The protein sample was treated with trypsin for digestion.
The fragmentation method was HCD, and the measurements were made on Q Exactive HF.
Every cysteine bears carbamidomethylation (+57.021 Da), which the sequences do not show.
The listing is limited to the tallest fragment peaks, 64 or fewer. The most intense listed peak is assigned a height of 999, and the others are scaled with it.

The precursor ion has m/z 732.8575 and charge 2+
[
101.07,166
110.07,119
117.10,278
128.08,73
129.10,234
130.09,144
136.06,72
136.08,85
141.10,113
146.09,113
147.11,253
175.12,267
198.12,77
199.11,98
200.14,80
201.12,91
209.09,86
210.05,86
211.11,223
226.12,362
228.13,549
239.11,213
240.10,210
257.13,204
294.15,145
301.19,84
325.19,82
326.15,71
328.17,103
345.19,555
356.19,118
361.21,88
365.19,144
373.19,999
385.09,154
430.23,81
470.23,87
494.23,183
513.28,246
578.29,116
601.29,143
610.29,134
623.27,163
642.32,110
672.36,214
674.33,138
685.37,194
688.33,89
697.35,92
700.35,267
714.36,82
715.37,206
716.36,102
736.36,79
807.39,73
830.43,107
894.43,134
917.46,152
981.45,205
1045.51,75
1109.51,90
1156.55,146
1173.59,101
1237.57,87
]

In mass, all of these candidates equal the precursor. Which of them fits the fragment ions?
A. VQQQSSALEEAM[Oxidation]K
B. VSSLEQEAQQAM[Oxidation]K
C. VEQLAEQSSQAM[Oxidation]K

A, peptide VQQQSSALEEAM[Oxidation]K. Tally of matched b and y ions: 13 for A, 3 for B and 3 for C.

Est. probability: 0.99
Peak annotations:
  101.07 immonium Q
  129.10 y(1)-H2O
  130.09 y(1)-NH3
  147.11 y(1)
  200.14 a(2)
  211.11 b(2)-NH3
  228.13 b(2)
  294.15 y(2)
  301.19 y(3)-CH4SO
  356.19 b(3)
  365.19 y(3)
  430.23 y(4)-CH4SO
  494.23 y(4)
  610.29 y(11)-H2O(2+)
  623.27 y(5)
  672.36 y(6)-CH4SO
  736.36 y(6)
  807.39 y(7)
  830.43 y(8)-CH4SO
  894.43 y(8)
  917.46 y(9)-CH4SO
  981.45 y(9)
  1045.51 y(10)-CH4SO
  1109.51 y(10)
  1237.57 y(11)